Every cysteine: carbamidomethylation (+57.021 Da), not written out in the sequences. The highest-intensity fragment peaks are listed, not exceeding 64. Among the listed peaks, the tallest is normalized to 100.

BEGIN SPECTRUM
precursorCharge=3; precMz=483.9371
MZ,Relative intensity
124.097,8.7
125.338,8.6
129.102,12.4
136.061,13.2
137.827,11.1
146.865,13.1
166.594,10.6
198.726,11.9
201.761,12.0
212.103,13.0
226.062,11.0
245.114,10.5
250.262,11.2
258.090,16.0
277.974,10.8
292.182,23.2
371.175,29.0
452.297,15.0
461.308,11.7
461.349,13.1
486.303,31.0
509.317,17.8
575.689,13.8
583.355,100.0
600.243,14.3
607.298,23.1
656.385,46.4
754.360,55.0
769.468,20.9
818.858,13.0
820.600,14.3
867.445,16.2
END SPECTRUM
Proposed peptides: no confident match
Precursor neutral mass: 1448.789 Da

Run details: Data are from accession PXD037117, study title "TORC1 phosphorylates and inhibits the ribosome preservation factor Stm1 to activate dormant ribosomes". The study's record names Saccharomyces cerevisiae and Homo sapiens. Experimental condition: extract: phosphopeptides (Fe(III)-IMAC enrichment). These spectra were measured on Orbitrap Fusion Lumos.